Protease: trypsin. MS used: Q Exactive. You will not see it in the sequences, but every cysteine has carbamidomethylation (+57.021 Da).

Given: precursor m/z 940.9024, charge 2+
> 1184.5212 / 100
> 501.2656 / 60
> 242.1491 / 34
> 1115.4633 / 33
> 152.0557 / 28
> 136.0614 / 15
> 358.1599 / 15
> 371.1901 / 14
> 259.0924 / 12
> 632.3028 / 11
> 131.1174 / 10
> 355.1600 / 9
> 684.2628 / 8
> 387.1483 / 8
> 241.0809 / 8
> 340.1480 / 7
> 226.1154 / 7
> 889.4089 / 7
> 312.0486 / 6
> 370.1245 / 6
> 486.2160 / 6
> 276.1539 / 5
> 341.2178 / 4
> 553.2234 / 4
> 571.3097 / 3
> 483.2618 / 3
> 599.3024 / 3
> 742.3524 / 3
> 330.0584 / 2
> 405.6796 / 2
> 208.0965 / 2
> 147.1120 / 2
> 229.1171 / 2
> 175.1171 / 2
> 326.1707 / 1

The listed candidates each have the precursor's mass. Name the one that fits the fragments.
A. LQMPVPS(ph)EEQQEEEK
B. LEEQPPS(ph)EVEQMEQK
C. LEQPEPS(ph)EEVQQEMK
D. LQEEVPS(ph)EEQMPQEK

D; LQEEVPS(ph)EEQMPQEK. Looking at matched b and y ions, we get 3 for A, 1 for B, 2 for C and 8 for D.

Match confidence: firm
Fragment matches: 147.1120 is y1; 226.1154 is int(PQ); 229.1171 is int(EV); 241.0809 is int(EE-H2O); 242.1491 is b2; 259.0924 is int(EE); 276.1539 is y2; 326.1707 is int(EVP); 340.1480 is int(EEV-H2O); 355.1600 is int(PQE); 358.1599 is int(EEV); 371.1901 is b3; 387.1483 is int(QEE); 486.2160 is int(QEEV); 501.2656 is y4; 571.3097 is a5; 599.3024 is b5; 632.3028 is y5; 742.3524 is y6-H2O; 889.4089 is y7; 1184.5212 is y10-H3PO4